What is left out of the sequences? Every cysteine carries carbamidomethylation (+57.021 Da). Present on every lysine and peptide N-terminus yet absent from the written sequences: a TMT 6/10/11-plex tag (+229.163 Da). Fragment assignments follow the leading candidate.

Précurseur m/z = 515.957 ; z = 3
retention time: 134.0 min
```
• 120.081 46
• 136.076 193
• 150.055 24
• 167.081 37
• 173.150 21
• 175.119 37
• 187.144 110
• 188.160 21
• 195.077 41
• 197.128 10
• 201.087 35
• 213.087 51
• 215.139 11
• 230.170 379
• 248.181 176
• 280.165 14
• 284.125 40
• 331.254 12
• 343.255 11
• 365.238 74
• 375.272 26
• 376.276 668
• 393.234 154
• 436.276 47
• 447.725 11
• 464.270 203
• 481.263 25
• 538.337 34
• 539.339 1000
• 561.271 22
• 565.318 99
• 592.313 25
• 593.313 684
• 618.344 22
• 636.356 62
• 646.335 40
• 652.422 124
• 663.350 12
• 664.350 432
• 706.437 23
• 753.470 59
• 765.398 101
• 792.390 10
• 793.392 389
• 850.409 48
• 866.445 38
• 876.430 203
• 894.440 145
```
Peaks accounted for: 376.276 (y_1 +K), 539.339 (y_2 +Y), 652.422 (y_3 +L), 753.470 (y_4 +T), 393.234 (b_1 +Y), 464.270 (b_2 +A), 593.313 (b_3 +E), 664.350 (b_4 +A), 793.392 (b_5 +E), 894.440 (b_6 +T), 646.335 (b_4-H2O), 876.430 (b_6-H2O), 365.238 (a_1), 436.276 (a_2), 565.318 (a_3), 636.356 (a_4), 765.398 (a_5), 866.445 (a_6), 187.144 (int TL-CO), 197.128 (int TL-H2O), 201.087 (int AE), 215.139 (int TL), 136.076 (imm. Y), 230.170 (tag ion)
Candidate: YAEAETLYK, probability 99%
Backbone bonds with an ion: 8 of 8; Protein: Kinesin light chain 4 (KLC4, Q9NSK0); Residues: 395-403; Neutral mass: 1544.849 Da; Residues the ladder does not order: none

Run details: Material from Homo sapiens was analysed. The sample: material: lung tissue; clinical group: never-smoker lung adenocarcinoma without EGFR or ALK alteration; extract: tryptic peptides, high-pH reversed-phase fraction, global proteome; fraction: 10. Protease used: trypsin. Fragmentation by HCD; spectra measured on Q Exactive.